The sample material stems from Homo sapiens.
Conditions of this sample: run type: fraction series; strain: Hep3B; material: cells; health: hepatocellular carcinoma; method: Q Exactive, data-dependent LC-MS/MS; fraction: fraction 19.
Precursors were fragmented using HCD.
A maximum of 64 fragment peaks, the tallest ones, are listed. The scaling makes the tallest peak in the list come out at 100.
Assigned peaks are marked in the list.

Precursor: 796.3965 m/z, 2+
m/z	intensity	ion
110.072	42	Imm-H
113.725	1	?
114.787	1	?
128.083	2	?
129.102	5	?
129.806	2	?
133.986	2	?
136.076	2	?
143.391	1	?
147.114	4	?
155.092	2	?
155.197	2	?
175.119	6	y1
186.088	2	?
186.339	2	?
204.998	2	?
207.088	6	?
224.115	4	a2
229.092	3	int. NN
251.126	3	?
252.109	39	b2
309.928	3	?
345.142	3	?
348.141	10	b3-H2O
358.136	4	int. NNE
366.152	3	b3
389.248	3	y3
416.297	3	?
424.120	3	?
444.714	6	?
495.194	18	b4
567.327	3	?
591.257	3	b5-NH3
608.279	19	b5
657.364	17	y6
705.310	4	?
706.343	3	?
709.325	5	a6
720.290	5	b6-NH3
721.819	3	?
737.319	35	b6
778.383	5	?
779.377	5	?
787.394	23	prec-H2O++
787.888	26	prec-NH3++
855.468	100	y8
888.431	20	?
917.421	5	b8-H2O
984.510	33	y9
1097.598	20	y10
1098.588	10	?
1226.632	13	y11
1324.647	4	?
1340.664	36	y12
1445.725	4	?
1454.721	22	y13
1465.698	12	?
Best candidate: HNNELEPTPGNTLR
Confidence: secure
Calculated monoisotopic mass: 1590.7750 Da; Mass error: +2.1 ppm; Share of listed intensity explained: 79%; Backbone bonds with an ion: 9 of 13; Protein: DNA-directed RNA polymerase II subunit RPB1 (POLR2A, P24928); Taxon: Homo sapiens; Neutral mass: 1590.778 Da